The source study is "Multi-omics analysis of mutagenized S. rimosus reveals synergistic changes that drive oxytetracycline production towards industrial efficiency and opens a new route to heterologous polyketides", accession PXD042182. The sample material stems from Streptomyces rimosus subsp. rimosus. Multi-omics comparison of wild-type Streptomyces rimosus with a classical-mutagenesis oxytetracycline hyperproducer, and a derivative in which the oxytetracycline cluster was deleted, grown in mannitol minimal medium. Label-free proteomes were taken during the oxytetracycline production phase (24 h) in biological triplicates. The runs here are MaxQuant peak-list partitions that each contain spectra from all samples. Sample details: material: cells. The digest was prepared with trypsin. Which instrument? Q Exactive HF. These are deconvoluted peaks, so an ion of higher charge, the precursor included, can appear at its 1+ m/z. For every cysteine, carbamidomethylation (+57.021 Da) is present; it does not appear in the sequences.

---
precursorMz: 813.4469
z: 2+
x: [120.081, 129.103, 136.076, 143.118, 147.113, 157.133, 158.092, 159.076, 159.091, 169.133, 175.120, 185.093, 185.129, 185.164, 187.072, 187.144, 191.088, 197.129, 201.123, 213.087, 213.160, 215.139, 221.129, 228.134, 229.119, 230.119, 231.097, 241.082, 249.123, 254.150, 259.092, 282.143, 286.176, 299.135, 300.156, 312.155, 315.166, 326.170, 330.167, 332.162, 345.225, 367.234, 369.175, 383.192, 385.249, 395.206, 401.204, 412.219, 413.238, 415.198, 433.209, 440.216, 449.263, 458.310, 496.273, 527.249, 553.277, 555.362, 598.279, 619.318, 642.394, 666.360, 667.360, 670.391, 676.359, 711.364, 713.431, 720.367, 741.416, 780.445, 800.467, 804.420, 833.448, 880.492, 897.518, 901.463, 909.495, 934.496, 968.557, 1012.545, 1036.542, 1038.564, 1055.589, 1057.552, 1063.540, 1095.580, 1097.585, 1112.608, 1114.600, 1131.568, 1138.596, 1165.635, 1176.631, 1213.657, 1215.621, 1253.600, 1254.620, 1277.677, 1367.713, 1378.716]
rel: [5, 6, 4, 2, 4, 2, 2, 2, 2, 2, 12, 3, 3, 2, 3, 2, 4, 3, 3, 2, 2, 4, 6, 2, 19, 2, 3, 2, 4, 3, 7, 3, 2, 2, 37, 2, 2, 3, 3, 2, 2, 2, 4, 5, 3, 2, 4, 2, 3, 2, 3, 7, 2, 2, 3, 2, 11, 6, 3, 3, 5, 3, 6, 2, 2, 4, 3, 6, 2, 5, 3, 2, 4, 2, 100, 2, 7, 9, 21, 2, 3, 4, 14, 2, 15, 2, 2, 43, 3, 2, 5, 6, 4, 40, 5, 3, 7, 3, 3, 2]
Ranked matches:
* LDALTGSAPSASPLGLR - 99%
Modified residues: none
Formula: C70H120N20O24
Calculated monoisotopic mass: 1624.8784 Da
Mass error: +0.5 ppm
Backbone bonds with an ion: 14 of 16
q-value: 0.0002
Protein: Diaminopimelate decarboxylase (lysA3, A0ABY3ZA96)
Residues: 140-156
Organism: Streptomyces rimosus
Observed mass: 1624.879 Da
Order taken from the database: L1-D2, G15-L16
Identified fragments:
| m/z | ion |
|---|---|
| 157.133 | AL-28 internal |
| 158.092 | y1-17 |
| 159.076 | TG internal |
| 175.120 | y1 |
| 185.093 | PS internal |
| 185.129 | AL internal |
| 187.072 | DA internal |
| 187.144 | LT-28 internal |
| 197.129 | LT-18 internal |
| 201.123 | a2 |
| 215.139 | LT internal |
| 229.119 | b2 |
| 282.143 | b3-18 |
| 286.176 | ALT internal |
| 300.156 | b3 |
| 345.225 | y3 |
| 401.204 | DALT internal |
| 413.238 | b4 |
| 440.216 | PSASP internal |
| 449.263 | y9(2+) |
| 458.310 | y4 |
| 496.273 | b5-18 |
| 555.362 | y5 |
| 642.394 | y6 |
| 711.364 | b8-18 |
| 713.431 | y7 |
| 800.467 | y8 |
| 880.492 | y9-17 |
| 897.518 | y9 |
| 968.557 | y10 |
| 1038.564 | y11-17 |
| 1055.589 | y11 |
| 1095.580 | y12-17 |
| 1112.608 | y12 |
| 1213.657 | y13 |